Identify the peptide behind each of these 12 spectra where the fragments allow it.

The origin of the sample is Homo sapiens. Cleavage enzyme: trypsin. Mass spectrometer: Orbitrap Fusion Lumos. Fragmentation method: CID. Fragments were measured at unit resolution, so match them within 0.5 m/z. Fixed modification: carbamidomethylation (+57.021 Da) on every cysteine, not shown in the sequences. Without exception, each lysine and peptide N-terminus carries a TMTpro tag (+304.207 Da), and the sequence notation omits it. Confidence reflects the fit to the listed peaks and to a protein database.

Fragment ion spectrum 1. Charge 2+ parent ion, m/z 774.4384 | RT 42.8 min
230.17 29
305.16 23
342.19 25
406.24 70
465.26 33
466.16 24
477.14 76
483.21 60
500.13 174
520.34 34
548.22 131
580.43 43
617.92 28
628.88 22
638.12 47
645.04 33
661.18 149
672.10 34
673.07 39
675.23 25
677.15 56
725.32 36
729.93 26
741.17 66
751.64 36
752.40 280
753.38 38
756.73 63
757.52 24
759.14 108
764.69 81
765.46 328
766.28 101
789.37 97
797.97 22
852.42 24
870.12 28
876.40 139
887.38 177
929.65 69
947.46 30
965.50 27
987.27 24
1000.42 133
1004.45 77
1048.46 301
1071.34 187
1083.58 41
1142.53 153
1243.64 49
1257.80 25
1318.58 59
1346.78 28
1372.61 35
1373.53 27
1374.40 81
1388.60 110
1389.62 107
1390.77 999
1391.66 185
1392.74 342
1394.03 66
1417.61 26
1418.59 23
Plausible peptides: {"TAALQSATPVER": "near certain"}
Peak assignments:
500.13 y4
759.14 y7
887.38 y8
1000.42 y9
1071.34 y10
1142.53 y11
406.24 b1
477.14 b2
548.22 b3
661.18 b4
789.37 b5
876.40 b6
947.46 b7
1048.46 b8
483.21 y4-NH3
520.34 a3
765.46 precursor-H2O^2+

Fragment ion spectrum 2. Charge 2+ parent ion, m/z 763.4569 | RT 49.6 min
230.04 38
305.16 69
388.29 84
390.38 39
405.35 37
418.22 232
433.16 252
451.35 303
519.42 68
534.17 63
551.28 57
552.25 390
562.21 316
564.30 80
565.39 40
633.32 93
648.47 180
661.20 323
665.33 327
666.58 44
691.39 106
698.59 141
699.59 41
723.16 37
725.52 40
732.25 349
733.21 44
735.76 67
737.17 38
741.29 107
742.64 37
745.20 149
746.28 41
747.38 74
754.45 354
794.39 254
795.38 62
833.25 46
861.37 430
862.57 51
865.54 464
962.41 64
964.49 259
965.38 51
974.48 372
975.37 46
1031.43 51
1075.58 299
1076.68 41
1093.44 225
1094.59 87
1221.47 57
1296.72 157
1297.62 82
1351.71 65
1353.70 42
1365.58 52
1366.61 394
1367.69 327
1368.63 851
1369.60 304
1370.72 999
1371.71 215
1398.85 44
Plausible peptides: {"QEVAEITK": "near certain"}
Peak assignments:
451.35 y1
552.25 y2
665.33 y3
794.39 y4
865.54 y5
964.49 y6
1093.44 y7
433.16 b1
562.21 b2
661.20 b3
732.25 b4
861.37 b5
974.48 b6
1075.58 b7
633.32 a3
754.45 precursor-H2O^2+
733.21 b4 13C
795.38 y4 13C
862.57 b5 13C
965.38 y6 13C
975.37 b6 13C
1076.68 b7 13C
1094.59 y7 13C

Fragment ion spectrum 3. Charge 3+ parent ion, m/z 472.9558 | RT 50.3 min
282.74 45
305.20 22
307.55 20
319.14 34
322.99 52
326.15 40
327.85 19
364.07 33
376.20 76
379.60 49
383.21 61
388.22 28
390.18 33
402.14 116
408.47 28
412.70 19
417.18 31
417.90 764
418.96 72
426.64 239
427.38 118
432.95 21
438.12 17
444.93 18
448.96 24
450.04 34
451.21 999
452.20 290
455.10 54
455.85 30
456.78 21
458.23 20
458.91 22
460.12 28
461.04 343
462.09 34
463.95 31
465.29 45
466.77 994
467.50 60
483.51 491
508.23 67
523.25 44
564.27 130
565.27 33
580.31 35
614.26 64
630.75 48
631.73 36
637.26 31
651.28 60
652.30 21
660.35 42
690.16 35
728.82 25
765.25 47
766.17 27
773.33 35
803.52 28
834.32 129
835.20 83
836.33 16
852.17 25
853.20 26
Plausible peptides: {"AFGGQSLK picked at isotope +1": "very likely", "FLAGCLK": "long shot"}
Another sequence also explains some of the peaks.
Peak assignments for the leading candidate:
451.21 y1
564.27 y2
651.28 y3
390.18 y4^2+
376.20 b1
523.25 b2
580.31 b3
637.26 b4
765.25 b5
426.64 b6^2+
483.51 b7^2+
834.32 b6-H2O
466.77 precursor-H2O^3+
452.20 y1 13C
565.27 y2 13C
652.30 y3 13C
766.17 b5 13C
835.20 b6-H2O 13C

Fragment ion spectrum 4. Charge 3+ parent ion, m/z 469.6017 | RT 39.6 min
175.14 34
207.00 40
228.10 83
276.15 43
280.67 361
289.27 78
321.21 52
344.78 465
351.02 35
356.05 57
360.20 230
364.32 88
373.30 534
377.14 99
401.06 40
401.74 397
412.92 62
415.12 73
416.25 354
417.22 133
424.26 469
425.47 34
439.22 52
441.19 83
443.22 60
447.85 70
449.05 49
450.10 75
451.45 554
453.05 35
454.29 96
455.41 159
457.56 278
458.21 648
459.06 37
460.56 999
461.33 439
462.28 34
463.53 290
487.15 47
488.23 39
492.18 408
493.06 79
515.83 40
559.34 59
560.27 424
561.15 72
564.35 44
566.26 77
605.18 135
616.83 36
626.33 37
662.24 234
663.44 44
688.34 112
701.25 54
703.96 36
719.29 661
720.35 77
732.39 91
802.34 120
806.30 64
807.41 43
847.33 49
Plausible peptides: {"GVVQGGLDTTR": "near certain"}
Peak assignments:
175.14 y1
276.15 y2
377.14 y3
492.18 y4
605.18 y5
662.24 y6
719.29 y7
360.20 y7^2+
847.33 y8
424.26 y8^2+
560.27 b3
688.34 b4
373.30 b5^2+
802.34 b6
401.74 b6^2+
458.21 b7^2+
515.83 b8^2+
566.26 b9^2+
616.83 b10^2+
701.25 y7-H2O
443.22 b2-H2O
364.32 b5-H2O^2+
463.53 precursor-H2O^3+
493.06 y4 13C
561.15 b3 13C
663.44 y6 13C
720.35 y7 13C

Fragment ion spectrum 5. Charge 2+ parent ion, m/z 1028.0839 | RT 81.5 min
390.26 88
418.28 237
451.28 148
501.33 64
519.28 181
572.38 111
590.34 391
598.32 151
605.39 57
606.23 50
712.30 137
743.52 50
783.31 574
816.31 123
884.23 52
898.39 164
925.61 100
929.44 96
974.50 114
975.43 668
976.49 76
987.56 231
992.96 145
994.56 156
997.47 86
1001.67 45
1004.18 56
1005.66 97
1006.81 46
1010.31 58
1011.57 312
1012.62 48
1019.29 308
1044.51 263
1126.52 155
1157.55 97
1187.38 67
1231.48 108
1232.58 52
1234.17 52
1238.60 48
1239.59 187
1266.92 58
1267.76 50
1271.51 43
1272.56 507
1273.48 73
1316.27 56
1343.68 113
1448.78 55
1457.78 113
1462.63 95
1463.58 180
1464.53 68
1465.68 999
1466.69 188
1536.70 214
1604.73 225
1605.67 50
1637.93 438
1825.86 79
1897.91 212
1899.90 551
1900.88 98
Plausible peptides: {"LTAPELDIDANFK": "near certain"}
Peak assignments:
451.28 y1
598.32 y2
712.30 y3
783.31 y4
898.39 y5
1011.57 y6
1126.52 y7
1239.59 y8
1465.68 y10
1536.70 y11
1637.93 y12
418.28 b1
519.28 b2
590.34 b3
816.31 b5
929.44 b6
1044.51 b7
1157.55 b8
1272.56 b9
1343.68 b10
1457.78 b11
1604.73 b12
994.56 y6-NH3
1448.78 y10-NH3
501.33 b2-H2O
572.38 b3-H2O
390.26 a1
1019.29 precursor-H2O^2+
1012.62 y6 13C
1273.48 b9 13C
1466.69 y10 13C
1605.67 b12 13C

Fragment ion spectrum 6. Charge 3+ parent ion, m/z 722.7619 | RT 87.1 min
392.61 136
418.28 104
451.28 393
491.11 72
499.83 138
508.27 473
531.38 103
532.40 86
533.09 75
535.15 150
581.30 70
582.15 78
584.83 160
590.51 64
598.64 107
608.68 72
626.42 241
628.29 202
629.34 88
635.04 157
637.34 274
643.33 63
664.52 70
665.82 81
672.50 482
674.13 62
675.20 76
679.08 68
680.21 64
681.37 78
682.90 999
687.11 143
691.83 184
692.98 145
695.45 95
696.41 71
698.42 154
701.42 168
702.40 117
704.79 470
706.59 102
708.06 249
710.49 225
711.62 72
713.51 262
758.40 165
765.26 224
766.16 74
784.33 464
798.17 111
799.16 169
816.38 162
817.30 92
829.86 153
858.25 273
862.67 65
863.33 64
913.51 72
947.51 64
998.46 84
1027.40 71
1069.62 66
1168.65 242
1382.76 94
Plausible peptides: {"LIGGLPDVVTIM[Oxidation]EGK": "near certain"}
Peak assignments:
451.28 y1
508.27 y2
637.34 y3
784.33 y4
392.61 y4^2+
998.46 y6
499.83 y6^2+
598.64 y8^2+
704.79 y10^2+
418.28 b1
531.38 b2
758.40 b5
1069.62 b8
535.15 b8^2+
1168.65 b9
584.83 b9^2+
1382.76 b11
691.83 b11^2+
765.26 b12^2+
829.86 b13^2+
626.42 b10-H2O^2+
682.90 b11-H2O^2+

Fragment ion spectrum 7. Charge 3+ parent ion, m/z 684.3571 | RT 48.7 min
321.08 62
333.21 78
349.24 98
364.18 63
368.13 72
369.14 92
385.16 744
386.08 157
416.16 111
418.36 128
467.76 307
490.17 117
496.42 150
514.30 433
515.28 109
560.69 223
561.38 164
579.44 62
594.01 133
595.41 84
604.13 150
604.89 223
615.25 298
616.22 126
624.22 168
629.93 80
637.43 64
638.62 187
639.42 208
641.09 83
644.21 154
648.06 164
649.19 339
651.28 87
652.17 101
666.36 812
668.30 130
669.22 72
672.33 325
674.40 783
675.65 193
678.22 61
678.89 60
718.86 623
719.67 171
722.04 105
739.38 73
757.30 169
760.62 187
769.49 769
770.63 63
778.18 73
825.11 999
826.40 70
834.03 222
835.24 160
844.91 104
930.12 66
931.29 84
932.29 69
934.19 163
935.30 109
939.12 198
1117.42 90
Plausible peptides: {"SVSEAGVGESSAATEPIR": "near certain"}
Peak assignments:
385.16 y3
514.30 y4
615.25 y5
757.30 y7
931.29 y9
1117.42 y11
637.43 y13^2+
467.76 b7^2+
560.69 b9^2+
604.13 b10^2+
648.06 b11^2+
718.86 b13^2+
769.49 b14^2+
834.03 b15^2+
939.12 b17^2+
368.13 y3-NH3
668.30 y6-H2O
739.38 y7-H2O
826.40 y8-H2O
595.41 b10-H2O^2+
674.40 b12-H2O^2+
825.11 b15-H2O^2+
930.12 b17-H2O^2+
364.18 a1
386.08 y3 13C
515.28 y4 13C
616.22 y5 13C
669.22 y6-H2O 13C

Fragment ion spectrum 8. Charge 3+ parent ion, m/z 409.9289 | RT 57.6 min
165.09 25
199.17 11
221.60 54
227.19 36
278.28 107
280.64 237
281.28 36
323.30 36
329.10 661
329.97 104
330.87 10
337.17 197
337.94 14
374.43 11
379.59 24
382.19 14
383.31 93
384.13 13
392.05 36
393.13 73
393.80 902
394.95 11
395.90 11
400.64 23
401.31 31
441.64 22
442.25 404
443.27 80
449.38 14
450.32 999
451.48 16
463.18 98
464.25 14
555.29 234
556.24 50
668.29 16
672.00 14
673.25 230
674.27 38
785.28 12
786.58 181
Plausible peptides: {"SAPLLLPGR": "near certain"}
Peak assignments:
329.10 y3
165.09 y3^2+
442.25 y4
221.60 y4^2+
555.29 y5
278.28 y5^2+
383.31 y7^2+
392.05 b1
463.18 b2
280.64 b3^2+
673.25 b4
337.17 b4^2+
786.58 b5
393.80 b5^2+
450.32 b6^2+
443.27 y4 13C
464.25 b2 13C
556.24 y5 13C
674.27 b4 13C

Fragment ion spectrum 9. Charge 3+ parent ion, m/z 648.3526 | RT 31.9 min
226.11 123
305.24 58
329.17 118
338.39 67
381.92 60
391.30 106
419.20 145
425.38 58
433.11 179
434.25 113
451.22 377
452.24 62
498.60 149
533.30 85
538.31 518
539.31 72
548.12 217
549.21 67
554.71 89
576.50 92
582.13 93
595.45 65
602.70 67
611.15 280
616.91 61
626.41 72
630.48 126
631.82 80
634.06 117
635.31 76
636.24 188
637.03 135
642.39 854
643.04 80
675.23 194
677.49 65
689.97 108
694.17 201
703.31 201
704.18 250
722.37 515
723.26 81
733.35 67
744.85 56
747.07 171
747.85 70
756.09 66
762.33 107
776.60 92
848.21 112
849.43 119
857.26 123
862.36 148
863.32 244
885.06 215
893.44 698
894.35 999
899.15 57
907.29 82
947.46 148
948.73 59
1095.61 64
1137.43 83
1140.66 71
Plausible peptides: {"SATASPQFSSHSK": "near certain"}
Peak assignments:
451.22 y1
226.11 y1^2+
538.31 y2
675.23 y3
338.39 y3^2+
762.33 y4
381.92 y4^2+
849.43 y5
425.38 y5^2+
498.60 y6^2+
611.15 y8^2+
776.60 y12^2+
722.37 b5
947.46 b7
703.31 b11^2+
747.07 b12^2+
642.39 precursor-H2O^3+
452.24 y1 13C
539.31 y2 13C
723.26 b5 13C

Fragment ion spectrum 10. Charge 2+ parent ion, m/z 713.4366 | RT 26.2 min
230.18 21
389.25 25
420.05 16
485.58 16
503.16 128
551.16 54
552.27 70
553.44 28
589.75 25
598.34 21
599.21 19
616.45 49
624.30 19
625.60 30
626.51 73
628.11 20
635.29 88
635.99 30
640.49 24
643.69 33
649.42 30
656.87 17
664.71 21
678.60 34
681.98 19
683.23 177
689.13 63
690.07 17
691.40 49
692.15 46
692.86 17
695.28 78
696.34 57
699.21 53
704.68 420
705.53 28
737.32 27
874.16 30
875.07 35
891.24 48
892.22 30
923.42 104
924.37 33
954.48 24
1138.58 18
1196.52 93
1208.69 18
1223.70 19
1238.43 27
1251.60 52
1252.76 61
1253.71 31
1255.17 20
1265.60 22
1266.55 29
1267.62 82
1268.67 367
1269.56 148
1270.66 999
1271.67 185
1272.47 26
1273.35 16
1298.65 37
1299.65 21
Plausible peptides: {"KGESQLR": "likely"}
Peak assignments:
503.16 y4
689.13 y6
737.32 b1
923.42 b3
1138.58 b5
1251.60 b6
704.68 precursor-H2O^2+
690.07 y6 13C
924.37 b3 13C

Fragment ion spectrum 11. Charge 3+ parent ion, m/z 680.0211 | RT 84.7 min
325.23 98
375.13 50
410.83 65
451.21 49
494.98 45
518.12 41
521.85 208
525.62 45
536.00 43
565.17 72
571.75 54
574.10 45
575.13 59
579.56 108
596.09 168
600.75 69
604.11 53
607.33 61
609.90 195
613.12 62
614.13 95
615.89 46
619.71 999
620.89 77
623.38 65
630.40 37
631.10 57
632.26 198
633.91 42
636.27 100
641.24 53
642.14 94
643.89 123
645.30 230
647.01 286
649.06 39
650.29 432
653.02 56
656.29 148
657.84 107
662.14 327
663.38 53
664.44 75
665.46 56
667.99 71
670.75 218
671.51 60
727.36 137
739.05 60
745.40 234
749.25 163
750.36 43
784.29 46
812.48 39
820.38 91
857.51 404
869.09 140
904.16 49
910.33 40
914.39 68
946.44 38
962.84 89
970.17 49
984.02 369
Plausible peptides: no confident match

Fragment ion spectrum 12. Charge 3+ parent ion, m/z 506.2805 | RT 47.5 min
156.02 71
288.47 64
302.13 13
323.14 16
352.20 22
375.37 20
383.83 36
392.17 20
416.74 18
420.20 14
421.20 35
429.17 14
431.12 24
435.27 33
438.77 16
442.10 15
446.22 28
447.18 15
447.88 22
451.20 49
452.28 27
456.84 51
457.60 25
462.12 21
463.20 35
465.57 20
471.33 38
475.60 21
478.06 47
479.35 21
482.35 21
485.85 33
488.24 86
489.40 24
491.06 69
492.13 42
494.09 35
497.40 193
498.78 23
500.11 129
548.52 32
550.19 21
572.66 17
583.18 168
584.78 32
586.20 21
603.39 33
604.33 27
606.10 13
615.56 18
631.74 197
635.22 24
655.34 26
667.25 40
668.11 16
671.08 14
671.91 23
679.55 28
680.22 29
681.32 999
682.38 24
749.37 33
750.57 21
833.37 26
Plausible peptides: {"SPDYANGGK": "toss-up"}
Peak assignments:
451.20 y1
679.55 y4
471.33 b2-H2O